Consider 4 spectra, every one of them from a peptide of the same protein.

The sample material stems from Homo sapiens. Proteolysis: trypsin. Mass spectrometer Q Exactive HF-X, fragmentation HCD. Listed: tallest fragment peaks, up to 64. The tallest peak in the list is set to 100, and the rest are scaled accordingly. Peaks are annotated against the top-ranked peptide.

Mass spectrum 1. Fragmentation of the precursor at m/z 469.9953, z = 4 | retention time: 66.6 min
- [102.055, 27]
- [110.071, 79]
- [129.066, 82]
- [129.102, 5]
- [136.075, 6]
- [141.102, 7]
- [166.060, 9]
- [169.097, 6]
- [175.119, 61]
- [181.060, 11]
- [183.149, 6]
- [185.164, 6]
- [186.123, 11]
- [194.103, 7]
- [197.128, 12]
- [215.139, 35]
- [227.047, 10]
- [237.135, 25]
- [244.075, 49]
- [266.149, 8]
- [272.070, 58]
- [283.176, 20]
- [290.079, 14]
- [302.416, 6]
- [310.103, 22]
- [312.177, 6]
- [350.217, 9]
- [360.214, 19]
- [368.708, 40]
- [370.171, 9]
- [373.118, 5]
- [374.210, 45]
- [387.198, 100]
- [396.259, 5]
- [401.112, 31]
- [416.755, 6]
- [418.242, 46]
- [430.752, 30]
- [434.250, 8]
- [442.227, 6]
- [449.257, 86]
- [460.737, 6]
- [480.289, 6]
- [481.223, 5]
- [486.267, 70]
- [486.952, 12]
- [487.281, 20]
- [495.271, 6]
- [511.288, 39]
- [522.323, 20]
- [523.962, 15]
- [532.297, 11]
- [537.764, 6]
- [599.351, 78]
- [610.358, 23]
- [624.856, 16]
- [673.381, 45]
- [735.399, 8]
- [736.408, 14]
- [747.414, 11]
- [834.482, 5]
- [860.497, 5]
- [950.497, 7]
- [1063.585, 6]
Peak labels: 387.198 y3, 449.257 y11³⁺, 110.071 imm. H, 599.351 y5, 486.267 y4, 175.119 y1, 272.070 b2-H2O, 418.242 y7²⁺, 673.381 y11²⁺, 368.708 y6²⁺, 511.288 internal-PK[Carbamidomethyl]ID, 401.112 b3-H2O, 102.055 a1, 237.135 internal-VH, 610.358 internal-PK[Carbamidomethyl]IDV, 283.176 internal-PK[Carbamidomethyl], 624.856 y10²⁺, 736.408 y6, 290.079 b2, 197.128 internal-VP, 486.952 y12³⁺, 532.297 y9²⁺, 747.414 internal-PK[Carbamidomethyl]IDVH, 350.217 internal-VHL, 370.171 y3-NH3, 950.497 y8, 194.103 y3²⁺, 1063.585 y9, 396.259 internal-LPK[Carbamidomethyl]
Matches:
1. EC[Carbamidomethyl]ELPK[Carbamidomethyl]IDVHLVPDR (90%)

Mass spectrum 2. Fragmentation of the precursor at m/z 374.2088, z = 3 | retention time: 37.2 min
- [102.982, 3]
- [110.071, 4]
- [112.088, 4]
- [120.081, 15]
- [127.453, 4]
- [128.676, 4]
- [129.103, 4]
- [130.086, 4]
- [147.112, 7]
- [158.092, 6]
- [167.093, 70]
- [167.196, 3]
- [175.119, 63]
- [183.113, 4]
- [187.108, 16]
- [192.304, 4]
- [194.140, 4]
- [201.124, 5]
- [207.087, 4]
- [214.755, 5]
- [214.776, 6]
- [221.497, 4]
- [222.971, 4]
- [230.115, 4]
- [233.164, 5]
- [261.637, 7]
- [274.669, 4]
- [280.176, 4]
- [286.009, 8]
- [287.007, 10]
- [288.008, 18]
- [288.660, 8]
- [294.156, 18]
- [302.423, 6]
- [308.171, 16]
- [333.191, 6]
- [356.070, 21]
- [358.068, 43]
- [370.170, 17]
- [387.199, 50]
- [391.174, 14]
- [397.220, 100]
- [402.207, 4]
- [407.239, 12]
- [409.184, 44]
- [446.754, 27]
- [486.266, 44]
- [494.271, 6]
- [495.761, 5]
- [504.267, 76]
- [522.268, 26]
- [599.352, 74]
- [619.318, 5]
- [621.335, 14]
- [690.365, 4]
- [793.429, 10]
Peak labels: 397.220 y6²⁺, 504.267 y8²⁺, 599.352 y5, 175.119 y1, 387.199 y3, 409.184 internal-DVH[Carbamidomethyl], 486.266 y4, 446.754 y7²⁺, 522.268 b4, 294.156 internal-VH[Carbamidomethyl], 370.170 y3-NH3, 308.171 internal-H[Carbamidomethyl]L, 407.239 internal-VH[Carbamidomethyl]L, 793.429 y6, 261.637 b4²⁺, 494.271 a4, 158.092 y1-NH3, 201.124 a2, 280.176 internal-H[Carbamidomethyl]L-CO, 110.071 imm. H, 112.088 imm. R-NH3
Matches:
1. IDVH[Carbamidomethyl]LVPDR (90%)

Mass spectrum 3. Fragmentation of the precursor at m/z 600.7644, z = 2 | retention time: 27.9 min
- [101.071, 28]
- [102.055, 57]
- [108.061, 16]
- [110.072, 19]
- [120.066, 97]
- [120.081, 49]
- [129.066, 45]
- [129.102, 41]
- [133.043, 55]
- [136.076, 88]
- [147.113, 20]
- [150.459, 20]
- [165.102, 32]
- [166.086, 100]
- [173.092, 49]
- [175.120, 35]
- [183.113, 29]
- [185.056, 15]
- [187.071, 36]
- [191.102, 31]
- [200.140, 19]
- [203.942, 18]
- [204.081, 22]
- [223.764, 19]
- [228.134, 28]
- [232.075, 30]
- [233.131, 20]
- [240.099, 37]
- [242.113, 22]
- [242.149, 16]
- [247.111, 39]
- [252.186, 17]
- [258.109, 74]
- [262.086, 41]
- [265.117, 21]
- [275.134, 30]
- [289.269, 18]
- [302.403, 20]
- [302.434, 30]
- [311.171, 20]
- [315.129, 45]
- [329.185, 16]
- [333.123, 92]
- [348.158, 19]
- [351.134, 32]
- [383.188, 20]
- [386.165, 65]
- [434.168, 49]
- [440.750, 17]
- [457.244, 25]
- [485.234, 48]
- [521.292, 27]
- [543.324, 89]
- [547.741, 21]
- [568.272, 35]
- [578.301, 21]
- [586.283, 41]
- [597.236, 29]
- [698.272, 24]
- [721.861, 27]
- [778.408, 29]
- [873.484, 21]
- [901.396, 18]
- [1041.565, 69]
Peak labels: 120.066 y1, 333.123 y3-H2O, 136.076 imm. Y, 258.109 b3, 386.165 b4, 102.055 y1-H2O, 133.043 imm. C(cam), 434.168 y4-H2O, 173.092 y2-H2O, 485.234 b5, 315.129 internal-GEQ, 129.066 b2, 262.086 internal-TC[Carbamidomethyl], 586.283 b6, 240.099 b3-H2O, 187.071 internal-GE, 568.272 b6-H2O, 351.134 y3, 191.102 y2, 232.075 internal-C[Carbamidomethyl]A, 597.236 y5-H2O, 101.071 a2, 228.134 internal-QV, 457.244 a5, 204.081 internal-C[Carbamidomethyl]A-CO, 265.117 internal-TY, 311.171 internal-QVT-H2O, 200.140 internal-QV-CO, 329.185 internal-QVT
Matches:
1. AGEQVTYTC[Carbamidomethyl]AT (99%)

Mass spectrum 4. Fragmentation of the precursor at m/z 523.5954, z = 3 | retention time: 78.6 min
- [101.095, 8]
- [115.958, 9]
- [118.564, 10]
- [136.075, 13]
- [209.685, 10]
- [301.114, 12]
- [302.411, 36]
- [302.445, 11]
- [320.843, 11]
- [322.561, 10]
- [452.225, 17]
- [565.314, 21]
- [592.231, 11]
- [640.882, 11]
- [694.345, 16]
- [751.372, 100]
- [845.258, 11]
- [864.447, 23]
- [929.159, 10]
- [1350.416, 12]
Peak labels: 751.372 y6, 864.447 y7, 565.314 y4, 452.225 y3, 694.345 y5, 136.075 imm. Y, 301.114 b3, 592.231 b5
Matches:
1. NEGYQLLGEINYR (99%)

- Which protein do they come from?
  Complement factor H (CFH, P08603).

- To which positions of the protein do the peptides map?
  NEGYQLLGEINYR (115-127), ECELPKIDVHLVPDR (568-582), IDVHLVPDR (574-582), AGEQVTYTCAT (1010-1020).

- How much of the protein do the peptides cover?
  They cover 3% of the protein, 39 of its 1231 residues.